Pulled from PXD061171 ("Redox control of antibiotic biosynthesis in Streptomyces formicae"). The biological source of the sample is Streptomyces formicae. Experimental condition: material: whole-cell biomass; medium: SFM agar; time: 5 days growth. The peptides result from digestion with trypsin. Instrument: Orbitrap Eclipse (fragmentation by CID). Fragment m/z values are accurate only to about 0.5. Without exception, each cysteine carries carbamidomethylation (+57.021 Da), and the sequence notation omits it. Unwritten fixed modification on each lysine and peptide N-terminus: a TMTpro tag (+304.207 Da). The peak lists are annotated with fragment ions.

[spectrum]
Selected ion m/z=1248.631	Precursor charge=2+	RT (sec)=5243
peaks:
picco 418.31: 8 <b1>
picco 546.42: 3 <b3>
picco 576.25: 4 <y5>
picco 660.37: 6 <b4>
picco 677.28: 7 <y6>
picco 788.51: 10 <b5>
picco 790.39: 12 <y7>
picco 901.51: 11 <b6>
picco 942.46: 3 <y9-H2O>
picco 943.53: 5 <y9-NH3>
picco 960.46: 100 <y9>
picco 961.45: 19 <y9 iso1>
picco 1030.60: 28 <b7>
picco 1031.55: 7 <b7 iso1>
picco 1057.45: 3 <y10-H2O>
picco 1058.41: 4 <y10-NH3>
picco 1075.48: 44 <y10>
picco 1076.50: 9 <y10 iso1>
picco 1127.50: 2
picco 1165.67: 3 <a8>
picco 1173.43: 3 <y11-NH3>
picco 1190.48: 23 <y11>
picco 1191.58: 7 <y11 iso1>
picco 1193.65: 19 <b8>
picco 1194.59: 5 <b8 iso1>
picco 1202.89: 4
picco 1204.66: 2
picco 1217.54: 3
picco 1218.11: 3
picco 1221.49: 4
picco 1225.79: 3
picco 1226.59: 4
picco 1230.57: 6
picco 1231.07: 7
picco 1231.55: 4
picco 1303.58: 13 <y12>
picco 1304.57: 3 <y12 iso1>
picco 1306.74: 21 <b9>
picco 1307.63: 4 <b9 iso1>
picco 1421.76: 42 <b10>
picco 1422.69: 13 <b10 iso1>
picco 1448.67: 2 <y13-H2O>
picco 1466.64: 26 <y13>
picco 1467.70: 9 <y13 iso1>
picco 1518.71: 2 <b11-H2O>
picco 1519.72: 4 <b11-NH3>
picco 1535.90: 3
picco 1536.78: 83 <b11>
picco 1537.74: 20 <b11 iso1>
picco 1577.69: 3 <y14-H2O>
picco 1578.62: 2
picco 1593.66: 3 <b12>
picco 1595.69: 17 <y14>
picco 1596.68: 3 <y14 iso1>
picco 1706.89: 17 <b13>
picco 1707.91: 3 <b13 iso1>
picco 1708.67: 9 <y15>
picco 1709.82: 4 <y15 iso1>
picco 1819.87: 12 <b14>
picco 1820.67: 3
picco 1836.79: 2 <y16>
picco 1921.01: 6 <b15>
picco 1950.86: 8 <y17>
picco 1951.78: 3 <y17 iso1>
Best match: IGANQLEYIDDGILTGNDDR (99%)
Share of listed intensity explained: 93% | Cleavages seen: 14 of 19 | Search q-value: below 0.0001 | Source protein: Peptidoglycan D,D-transpeptidase PbpA (KY5_4099c, A0A291QC99) | Location: 96-115 | Species: Streptomyces formicae | Stretches of unproven order: G2-A3, G16-R20